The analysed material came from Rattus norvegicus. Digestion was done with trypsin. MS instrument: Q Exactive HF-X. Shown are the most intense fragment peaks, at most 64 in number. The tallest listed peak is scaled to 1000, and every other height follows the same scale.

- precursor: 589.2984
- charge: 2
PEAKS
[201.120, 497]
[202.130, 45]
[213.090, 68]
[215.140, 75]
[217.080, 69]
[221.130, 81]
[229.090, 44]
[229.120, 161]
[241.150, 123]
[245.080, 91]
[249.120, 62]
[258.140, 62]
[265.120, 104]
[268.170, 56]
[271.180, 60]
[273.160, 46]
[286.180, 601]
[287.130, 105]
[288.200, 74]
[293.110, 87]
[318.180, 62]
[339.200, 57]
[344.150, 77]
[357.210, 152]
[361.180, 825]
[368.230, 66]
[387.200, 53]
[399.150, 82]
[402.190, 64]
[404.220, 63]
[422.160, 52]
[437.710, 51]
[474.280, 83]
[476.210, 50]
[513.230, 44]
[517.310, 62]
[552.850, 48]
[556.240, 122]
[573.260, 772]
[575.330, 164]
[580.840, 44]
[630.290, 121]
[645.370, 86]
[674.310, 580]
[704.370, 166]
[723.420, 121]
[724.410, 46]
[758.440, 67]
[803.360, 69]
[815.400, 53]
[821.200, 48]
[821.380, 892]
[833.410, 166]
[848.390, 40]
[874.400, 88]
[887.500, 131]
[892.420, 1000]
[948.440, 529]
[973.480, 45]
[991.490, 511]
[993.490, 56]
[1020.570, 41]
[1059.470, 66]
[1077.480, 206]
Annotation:
mz,ion
361.180,y3
476.210,y4
573.260,y5
287.130,y5++
674.310,y6
821.380,y7
892.420,y8
991.490,y9
286.180,b3
357.210,b4
344.150,y3-NH3
556.240,y5-NH3
803.360,y7-H2O
402.190,y7-H2O++
874.400,y8-H2O
437.710,y8-H2O++
973.480,y9-H2O
268.170,b3-H2O
339.200,b4-H2O
318.180,internal VAF
399.150,internal PDGE
Top candidate: SVVAFTPDGER (near certain)
Elemental formula: C51H80N14O18; Calculated mass: 1176.5775 Da; Error: +4.0 ppm; Cleavages seen: 7 of 10; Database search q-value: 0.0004; Source protein: Stress-70 protein, mitochondrial (Hspa9, P48721); Protein positions: 89-99; Neutral mass: 1176.582 Da; Termini: one end was not made by the enzyme